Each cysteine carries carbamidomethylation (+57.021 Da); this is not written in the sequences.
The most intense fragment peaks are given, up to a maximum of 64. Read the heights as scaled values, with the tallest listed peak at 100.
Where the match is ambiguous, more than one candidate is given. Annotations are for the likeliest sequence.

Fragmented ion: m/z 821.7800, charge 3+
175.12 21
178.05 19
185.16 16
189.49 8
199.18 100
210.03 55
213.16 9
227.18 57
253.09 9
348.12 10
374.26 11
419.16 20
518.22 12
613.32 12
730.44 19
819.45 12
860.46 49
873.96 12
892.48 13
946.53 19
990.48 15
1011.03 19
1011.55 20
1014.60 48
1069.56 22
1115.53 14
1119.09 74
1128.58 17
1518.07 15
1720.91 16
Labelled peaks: y1 (175.12) | a2 (199.18) | b2 (227.18) | internal TDM (348.12) | internal TDMA (419.16) | y6 (730.44) | y15^2 (860.46) | y18^2 (1011.03) | y9 (1014.60) | y20^2 (1119.09)
Leading candidate: IITDMAVFDVDTKNGLTLIEVR
ID confidence: very likely
Elemental formula: C109H183N27O35S
Mass error: +3.7 ppm
Matched intensity: 56%
Cleavages seen: 6 of 21
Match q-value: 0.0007
Source protein: Probable succinyl-CoA:3-ketoacid coenzyme A transferase, mitochondrial (C05C10.3, Q09450)
Location: 467-488
Taxon: Caenorhabditis elegans
Residues whose order the peaks leave open: T3-D4, M5-V7, F8-K13, N14-L16, T17-V21

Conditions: The material is from Caenorhabditis elegans. Conditions of this sample: material: whole worms; extract: tryptic digest of worm lysate. The sample was digested using trypsin. Instrument used: Q Exactive.